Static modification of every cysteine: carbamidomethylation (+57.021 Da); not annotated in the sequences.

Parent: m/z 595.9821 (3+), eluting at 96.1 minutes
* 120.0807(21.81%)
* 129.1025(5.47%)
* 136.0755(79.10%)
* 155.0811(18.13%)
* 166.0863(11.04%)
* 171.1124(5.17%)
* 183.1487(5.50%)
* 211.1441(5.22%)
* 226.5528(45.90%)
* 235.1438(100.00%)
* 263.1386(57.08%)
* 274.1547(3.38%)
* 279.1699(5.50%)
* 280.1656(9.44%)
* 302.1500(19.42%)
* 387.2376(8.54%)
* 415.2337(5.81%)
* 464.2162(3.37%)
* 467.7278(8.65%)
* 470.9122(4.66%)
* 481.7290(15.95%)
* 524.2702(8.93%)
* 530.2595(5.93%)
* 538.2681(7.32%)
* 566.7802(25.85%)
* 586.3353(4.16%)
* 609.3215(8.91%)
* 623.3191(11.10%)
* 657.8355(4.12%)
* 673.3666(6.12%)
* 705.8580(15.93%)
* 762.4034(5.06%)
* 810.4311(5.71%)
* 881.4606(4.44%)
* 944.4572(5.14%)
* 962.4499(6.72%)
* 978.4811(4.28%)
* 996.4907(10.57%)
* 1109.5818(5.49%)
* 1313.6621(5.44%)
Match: YVLPGFIDAHSHIGLF (0.99)
Formula: C87H124N20O21; Calculated monoisotopic mass: 1784.9250 Da; Precursor mass error: -0.3 ppm; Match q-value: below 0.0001; Protein match: Amidohydrolase, imidazolonepropionase (Ferpe_0662, H9UB97); Taxon: Fervidobacterium pennivorans; Precursor neutral mass: 1784.924 Da; Peptide ends: one end was not made by the enzyme; Residues whose order the peaks leave open: Y1-V2, G5-F6, H12-G14
Assigned peaks: 166.0863 (y1), 279.1699 (y2), 586.3353 (y5), 673.3666 (y6), 810.4311 (y7), 881.4606 (y8), 996.4907 (y9), 1109.5818 (y10), 1313.6621 (y12), 705.8580 (y13++), 470.9122 (y13+++), 762.4034 (y14++), 263.1386 (b2), 978.4811 (y9-H2O), 235.1438 (a2), 155.0811 (internal PG), 171.1124 (internal IG), 183.1487 (internal LP-CO), 211.1441 (internal LP), 302.1500 (internal PGF), 415.2337 (internal LPGF), 530.2595 (internal PGFID), 120.0807 (Imm-F), 136.0755 (Imm-Y)

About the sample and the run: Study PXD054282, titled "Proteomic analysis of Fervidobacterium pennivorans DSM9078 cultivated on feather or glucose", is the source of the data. The biological source of the sample is Fervidobacterium pennivorans DSM 9078. Recorded for this sample: strain: DSM 9078; genome: CP003260. Proteins were cut into peptides with trypsin. Spectra were acquired on Orbitrap Exploris 480.